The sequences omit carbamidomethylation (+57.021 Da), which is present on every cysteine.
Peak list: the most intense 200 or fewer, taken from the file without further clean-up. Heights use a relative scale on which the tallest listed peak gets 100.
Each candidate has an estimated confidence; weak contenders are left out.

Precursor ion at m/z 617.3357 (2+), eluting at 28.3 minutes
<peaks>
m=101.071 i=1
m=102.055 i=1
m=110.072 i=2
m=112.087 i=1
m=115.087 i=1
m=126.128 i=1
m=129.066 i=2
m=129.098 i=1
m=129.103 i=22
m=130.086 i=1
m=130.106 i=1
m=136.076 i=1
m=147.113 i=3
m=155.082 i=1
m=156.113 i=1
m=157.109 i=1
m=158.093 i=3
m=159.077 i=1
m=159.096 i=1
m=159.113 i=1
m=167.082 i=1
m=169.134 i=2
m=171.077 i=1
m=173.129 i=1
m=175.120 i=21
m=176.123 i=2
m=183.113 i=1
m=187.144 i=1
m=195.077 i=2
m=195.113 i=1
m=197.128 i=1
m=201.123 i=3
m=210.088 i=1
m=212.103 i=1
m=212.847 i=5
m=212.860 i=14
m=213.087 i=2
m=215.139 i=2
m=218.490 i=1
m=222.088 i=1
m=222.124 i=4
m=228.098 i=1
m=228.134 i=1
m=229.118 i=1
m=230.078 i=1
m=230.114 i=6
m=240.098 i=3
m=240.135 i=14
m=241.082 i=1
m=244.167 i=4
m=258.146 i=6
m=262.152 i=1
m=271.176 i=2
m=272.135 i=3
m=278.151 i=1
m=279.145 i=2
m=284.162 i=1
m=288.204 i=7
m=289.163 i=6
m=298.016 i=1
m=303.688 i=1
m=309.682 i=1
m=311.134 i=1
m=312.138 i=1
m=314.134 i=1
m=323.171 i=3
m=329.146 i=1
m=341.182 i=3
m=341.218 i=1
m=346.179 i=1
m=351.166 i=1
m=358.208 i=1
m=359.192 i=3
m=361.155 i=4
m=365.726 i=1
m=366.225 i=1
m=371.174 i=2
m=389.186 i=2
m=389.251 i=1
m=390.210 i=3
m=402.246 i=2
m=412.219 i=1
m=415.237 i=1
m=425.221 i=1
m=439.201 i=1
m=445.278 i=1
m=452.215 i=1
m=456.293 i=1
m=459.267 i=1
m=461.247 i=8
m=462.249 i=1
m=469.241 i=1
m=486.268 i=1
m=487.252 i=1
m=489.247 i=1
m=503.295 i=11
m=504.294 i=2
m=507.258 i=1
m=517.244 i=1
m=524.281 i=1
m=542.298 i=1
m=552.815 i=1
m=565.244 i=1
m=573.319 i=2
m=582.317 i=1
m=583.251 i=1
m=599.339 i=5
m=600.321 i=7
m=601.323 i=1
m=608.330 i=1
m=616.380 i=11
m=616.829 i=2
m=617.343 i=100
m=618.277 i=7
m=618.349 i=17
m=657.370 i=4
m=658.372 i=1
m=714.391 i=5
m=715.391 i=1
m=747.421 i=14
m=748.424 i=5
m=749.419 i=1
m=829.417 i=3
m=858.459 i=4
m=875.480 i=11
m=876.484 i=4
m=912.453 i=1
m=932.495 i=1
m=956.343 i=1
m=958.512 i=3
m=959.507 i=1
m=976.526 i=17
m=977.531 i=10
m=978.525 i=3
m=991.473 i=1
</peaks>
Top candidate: EKTQMITINR - near certain, 99%
Elemental formula: C51H92N16O17S
Calculated mass: 1232.6547 Da
Precursor error: +1.7 ppm
Source protein: Cell division cycle and apoptosis regulator protein 1 (CCAR1, Q8IX12)
Fragment ions: imm. Q at 101.071, a1 at 102.055, imm. R-NH3 at 112.087, y1-H2O at 157.109, y1-NH3 at 158.093, y1-NH3 13C at 159.096, y1 at 175.120, y1 13C at 176.123, IT-CO internal at 187.144, IT-H2O internal at 197.128, TQ-H2O internal at 212.103, IT internal at 215.139, IN internal at 228.134, TQ internal at 230.114, b2-H2O at 240.135, b2 at 258.146, y2-NH3 at 272.135, y2 at 289.163, b3-H2O at 341.182, MIT internal at 346.179, KTQ internal at 358.208, b3 at 359.192, TQM internal at 361.155, y3 at 402.246, MITI internal at 459.267, b4-H2O at 469.241, y4-NH3 at 486.268, b4 at 487.252, KTQM internal at 489.247, y4 at 503.295, y4 13C at 504.294, y9^2+ at 552.815, p-H2O^2+ at 608.330, y6 at 747.421, y6 13C at 748.424, y7-NH3 at 858.459, y7 at 875.480, y7 13C at 876.484, y8-H2O at 958.512, y8-H2O 13C at 959.507, y8 at 976.526, y8 13C at 977.531

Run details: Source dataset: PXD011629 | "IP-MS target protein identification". Antibody cross-linked to CNBr-activated Sepharose 4B, pull-down from membrane or nuclear extracts; target band excised from Coomassie-stained SDS-PAGE, in-gel digested; LC-MS/MS on Q Exactive or LTQ Orbitrap Velos. Sample conditions: material: SDS-PAGE gel band of immunoprecipitate; treatment: immunoprecipitation with monoclonal antibody; extract: antibody pull-down, in-gel digest. Proteins were digested with trypsin. How were the ions fragmented? By HCD.